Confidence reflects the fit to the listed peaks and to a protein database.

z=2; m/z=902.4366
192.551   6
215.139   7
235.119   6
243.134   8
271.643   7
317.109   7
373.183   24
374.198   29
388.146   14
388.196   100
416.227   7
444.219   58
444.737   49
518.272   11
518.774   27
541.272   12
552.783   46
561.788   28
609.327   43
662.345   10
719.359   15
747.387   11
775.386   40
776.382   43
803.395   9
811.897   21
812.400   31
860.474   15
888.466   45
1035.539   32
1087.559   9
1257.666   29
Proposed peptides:
1. RSEAPPHIFSISDNAY - 0.99
Modified residues: none | Elemental formula: C80H118N22O26 | Cleavages seen: 10 of 15 | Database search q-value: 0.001 | Measured neutral mass: 1802.859 Da | Order taken from the database: R1-E3, P6-H7, I11-D13
Assignments:
m/z 444.219: b4+
m/z 444.737: b8++
m/z 552.783: b10-H2O++
m/z 888.466: b8+
m/z 776.382: b14++
m/z 609.327: b11-H2O++
m/z 775.386: b7+
m/z 1035.539: b9+
m/z 812.400: b15++ isotope
m/z 561.788: b10++
m/z 373.183: b3+
m/z 811.897: b15++
m/z 719.359: b13++
m/z 860.474: a8+
m/z 388.146: int SDNA
m/z 541.272: b5+
m/z 747.387: a7+
m/z 518.272: b9++
m/z 803.395: b15-NH3++
m/z 317.109: int SDN
m/z 416.227: a4+
m/z 235.119: int PH

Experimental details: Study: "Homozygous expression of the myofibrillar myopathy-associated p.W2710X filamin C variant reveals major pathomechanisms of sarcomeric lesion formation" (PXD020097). Sample: Mus musculus. Recorded for this sample: material: soleus muscle fiber sarcoplasm, laser-microdissected; extract: tryptic digest. Enzyme used for proteolysis: trypsin. The mass spectrometer was Q Exactive.